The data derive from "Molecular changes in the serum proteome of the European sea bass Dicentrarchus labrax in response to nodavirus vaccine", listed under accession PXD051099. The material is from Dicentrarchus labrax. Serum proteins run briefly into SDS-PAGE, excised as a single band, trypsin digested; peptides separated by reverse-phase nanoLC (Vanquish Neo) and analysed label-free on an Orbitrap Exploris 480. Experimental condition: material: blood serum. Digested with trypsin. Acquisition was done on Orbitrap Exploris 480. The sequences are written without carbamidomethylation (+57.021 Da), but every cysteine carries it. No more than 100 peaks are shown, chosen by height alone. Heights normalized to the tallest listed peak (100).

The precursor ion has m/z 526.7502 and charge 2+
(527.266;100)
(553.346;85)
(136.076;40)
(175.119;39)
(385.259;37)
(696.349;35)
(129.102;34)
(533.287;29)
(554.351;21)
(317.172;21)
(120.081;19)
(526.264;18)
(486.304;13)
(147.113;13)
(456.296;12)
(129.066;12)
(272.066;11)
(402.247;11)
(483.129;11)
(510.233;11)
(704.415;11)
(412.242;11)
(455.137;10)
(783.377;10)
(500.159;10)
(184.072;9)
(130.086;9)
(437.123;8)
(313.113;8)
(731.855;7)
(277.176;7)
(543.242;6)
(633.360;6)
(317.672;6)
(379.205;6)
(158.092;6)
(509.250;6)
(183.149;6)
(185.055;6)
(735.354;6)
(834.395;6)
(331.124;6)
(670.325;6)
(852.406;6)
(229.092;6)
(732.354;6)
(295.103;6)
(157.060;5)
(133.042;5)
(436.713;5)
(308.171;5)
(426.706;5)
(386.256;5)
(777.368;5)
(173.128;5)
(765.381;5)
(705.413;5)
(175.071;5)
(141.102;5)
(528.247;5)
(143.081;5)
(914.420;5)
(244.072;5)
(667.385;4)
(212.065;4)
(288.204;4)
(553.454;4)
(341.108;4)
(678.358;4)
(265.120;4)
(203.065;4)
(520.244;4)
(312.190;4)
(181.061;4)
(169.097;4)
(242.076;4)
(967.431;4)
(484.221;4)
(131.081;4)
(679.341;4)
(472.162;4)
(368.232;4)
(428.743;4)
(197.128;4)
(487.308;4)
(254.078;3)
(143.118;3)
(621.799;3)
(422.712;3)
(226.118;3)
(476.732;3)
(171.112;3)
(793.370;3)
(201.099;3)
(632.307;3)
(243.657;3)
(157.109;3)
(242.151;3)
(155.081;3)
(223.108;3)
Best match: (pyro)-QCNNPAPLR (confident, 99%)
Modifications: cyclisation to pyroglutamate on the N-terminus
Precursor mass error: -1.0 ppm
Bonds covered: 7 of 8
Species: Dicentrarchus labrax
Precursor neutral mass: 1051.486 Da
Residues the ladder does not order: Q1-C2
Peak identities:
133.042: Imm-C(cam)
157.109: y1-H2O
158.092: y1-NH3
175.119: y1
244.072: a2
272.066: b2
277.176: y5++
288.204: y2
368.232: y3-NH3
385.259: y3
456.296: y4
472.162: a4
483.129: b4-NH3
500.159: b4
553.346: y5
554.351: y5 13C
667.385: y6